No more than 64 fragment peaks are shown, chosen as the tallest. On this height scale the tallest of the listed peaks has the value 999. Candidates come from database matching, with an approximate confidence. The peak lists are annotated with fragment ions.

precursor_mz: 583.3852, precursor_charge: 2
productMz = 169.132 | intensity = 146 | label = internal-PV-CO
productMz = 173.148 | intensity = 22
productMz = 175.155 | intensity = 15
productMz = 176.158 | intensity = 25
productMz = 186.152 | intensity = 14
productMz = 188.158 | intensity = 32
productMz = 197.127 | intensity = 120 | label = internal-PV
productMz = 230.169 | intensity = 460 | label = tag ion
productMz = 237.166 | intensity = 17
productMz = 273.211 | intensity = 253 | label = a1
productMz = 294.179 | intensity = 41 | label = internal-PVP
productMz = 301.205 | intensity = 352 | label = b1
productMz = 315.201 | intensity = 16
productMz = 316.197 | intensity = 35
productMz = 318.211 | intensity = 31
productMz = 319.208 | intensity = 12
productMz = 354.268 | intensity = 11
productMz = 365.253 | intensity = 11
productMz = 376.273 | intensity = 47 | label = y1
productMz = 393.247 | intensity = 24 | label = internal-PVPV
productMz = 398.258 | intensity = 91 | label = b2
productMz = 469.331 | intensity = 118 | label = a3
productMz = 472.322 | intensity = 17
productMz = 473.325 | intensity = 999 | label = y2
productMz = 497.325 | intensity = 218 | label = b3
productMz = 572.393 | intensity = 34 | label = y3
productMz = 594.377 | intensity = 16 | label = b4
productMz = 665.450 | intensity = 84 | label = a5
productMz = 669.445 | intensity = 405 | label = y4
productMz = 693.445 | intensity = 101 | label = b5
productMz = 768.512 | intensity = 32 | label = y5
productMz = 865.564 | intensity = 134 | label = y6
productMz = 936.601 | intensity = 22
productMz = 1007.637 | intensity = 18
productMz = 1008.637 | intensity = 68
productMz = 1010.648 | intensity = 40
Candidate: (tmt)-APVPVPK(tmt) (99%)
PTMs: a TMT 6/10/11-plex tag on the N-terminus and a TMT 6/10/11-plex tag on K7 | Formula: C50[13C]8H98N10[15N]2O12 | Theoretical neutral mass: 1164.7636 Da | Error: -6.7 ppm | Matched intensity: 90% | Bond coverage: 6 of 6 | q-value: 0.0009 | Measured neutral mass: 1164.756 Da | Stretches of unproven order: none

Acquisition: Proteins were proteolysed with trypsin. The experiment used HCD for fragmentation.